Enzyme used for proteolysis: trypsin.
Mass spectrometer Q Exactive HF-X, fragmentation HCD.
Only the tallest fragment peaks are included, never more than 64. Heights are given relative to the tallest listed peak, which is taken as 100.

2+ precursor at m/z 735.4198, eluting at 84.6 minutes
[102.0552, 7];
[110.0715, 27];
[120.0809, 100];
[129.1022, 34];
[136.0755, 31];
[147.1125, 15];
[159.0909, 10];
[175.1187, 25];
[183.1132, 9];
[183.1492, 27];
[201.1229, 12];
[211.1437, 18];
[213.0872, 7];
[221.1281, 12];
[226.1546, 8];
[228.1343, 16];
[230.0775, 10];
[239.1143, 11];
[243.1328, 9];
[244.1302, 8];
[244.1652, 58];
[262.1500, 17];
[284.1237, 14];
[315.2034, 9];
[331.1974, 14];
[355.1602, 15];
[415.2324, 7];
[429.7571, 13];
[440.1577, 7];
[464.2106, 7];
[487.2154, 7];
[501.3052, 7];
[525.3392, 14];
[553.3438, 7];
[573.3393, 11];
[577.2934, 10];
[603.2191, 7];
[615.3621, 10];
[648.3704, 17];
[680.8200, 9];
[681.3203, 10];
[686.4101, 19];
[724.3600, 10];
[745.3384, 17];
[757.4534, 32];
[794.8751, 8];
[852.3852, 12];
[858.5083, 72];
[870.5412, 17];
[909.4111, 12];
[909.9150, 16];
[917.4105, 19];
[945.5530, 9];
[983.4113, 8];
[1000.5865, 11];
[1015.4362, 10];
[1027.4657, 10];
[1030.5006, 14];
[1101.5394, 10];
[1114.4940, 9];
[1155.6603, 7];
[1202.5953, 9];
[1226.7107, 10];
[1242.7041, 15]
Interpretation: INSGDLIAIAEVVR
Posterior probability: 0.99
Mods: none; Precursor mass error: +0.1 ppm; Matched intensity: 17%; Backbone bonds with an ion: 8 of 13; Measured neutral mass: 1468.825 Da; Order not fixed by the main ion series: I1-N2, G4-D5, A10-V13
Identified fragments:
[102.0552, 7] Imm-E;
[110.0715, 27] ?;
[120.0809, 100] ?;
[129.1022, 34] ?;
[136.0755, 31] ?;
[147.1125, 15] ?;
[159.0909, 10] ?;
[175.1187, 25] y(1);
[183.1132, 9] ?;
[183.1492, 27] ?;
[201.1229, 12] ?;
[211.1437, 18] ?;
[213.0872, 7] ?;
[221.1281, 12] ?;
[226.1546, 8] ?;
[228.1343, 16] b(2);
[230.0775, 10] ?;
[239.1143, 11] ?;
[243.1328, 9] ?;
[244.1302, 8] ?;
[244.1652, 58] ?;
[262.1500, 17] ?;
[284.1237, 14] ?;
[315.2034, 9] ?;
[331.1974, 14] ?;
[355.1602, 15] b(4)-NH3;
[415.2324, 7] ?;
[429.7571, 13] ?;
[440.1577, 7] ?;
[464.2106, 7] ?;
[487.2154, 7] b(5);
[501.3052, 7] ?;
[525.3392, 14] ?;
[553.3438, 7] ?;
[573.3393, 11] y(5);
[577.2934, 10] ?;
[603.2191, 7] ?;
[615.3621, 10] ?;
[648.3704, 17] ?;
[680.8200, 9] ?;
[681.3203, 10] ?;
[686.4101, 19] y(6);
[724.3600, 10] ?;
[745.3384, 17] ?;
[757.4534, 32] y(7);
[794.8751, 8] ?;
[852.3852, 12] ?;
[858.5083, 72] ?;
[870.5412, 17] y(8);
[909.4111, 12] ?;
[909.9150, 16] ?;
[917.4105, 19] ?;
[945.5530, 9] ?;
[983.4113, 8] ?;
[1000.5865, 11] ?;
[1015.4362, 10] ?;
[1027.4657, 10] ?;
[1030.5006, 14] ?;
[1101.5394, 10] ?;
[1114.4940, 9] ?;
[1155.6603, 7] y(11);
[1202.5953, 9] ?;
[1226.7107, 10] ?;
[1242.7041, 15] y(12)
Another precursor seems to contribute: KDLLSQLFPLAPK [z=2] - y(1) 147.11, b(2) 244.13, y(2) 244.17, y(3) 315.20, y(5) 525.34, y(9) 1000.59, b(11) 1226.71